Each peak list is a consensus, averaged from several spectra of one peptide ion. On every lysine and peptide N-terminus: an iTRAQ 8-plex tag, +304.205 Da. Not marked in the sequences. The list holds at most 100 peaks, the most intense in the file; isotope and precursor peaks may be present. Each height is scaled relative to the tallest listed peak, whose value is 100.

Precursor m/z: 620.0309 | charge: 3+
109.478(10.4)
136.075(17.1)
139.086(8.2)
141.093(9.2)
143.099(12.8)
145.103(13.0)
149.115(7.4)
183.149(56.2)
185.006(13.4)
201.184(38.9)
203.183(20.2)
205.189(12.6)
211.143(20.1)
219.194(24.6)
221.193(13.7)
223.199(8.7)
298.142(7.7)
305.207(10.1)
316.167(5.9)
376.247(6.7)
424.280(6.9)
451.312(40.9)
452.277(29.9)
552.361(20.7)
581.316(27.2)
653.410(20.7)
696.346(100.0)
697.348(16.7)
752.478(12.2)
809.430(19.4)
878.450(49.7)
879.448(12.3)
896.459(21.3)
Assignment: FEDLSPIVTTK
Confidence in the match: 99%
Other contenders: n/a
Elemental formula: C71[13C]14H140N18[15N]2O25; Share of listed intensity explained: 67%; Protein: Phenylalanine--tRNA ligase, chloroplastic/mitochondrial (At3g58140, Q94K73); Protein's organism: Arabidopsis thaliana; Stretches of unproven order: P6-I7
What each peak is:
  451.312 y1 +K
  552.361 y2 +T
  653.410 y3 +T
  752.478 y4 +V
  452.277 b1 +F
  581.316 b2 +E
  696.346 b3 +D
  809.430 b4 +L
  896.459 b5 +S
  878.450 b5-H2O
  424.280 a1
  183.149 int(PI-CO)
  211.143 int(PI)
  305.207 cleaved tag
  697.348 b3 13C
  879.448 b5-H2O 13C

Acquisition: Source organism: Arabidopsis thaliana. Fragmentation technique: HCD.